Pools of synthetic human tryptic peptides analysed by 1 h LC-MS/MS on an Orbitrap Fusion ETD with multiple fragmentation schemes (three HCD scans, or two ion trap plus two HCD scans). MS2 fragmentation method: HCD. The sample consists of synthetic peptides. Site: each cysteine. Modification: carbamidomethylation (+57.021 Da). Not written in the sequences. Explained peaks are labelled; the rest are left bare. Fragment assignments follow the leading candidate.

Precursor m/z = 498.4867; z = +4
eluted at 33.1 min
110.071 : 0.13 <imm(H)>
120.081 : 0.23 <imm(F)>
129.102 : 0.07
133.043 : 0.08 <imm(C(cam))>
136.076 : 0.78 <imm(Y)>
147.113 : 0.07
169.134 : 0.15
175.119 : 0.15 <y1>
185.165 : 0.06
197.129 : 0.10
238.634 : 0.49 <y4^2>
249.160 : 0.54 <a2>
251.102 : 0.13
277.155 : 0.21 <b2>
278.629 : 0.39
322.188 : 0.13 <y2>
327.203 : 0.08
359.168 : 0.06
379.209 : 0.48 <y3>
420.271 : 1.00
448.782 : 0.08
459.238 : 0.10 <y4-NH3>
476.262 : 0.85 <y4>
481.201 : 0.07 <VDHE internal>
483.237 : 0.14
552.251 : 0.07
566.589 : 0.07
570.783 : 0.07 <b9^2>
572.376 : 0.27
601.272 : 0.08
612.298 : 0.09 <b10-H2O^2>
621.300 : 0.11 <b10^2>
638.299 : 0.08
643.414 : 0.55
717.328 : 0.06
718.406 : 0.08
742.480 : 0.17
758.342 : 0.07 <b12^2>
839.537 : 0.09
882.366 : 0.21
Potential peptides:
1. YLVDHEVHFTCNPGFR (0.90)
Calculated monoisotopic mass: 1989.9156 Da
Explained intensity: 53%
Bonds covered: 7 of 15
Observed mass: 1989.918 Da
Order not shown by the fragments: Y1-L2, V3-F9, C11-N12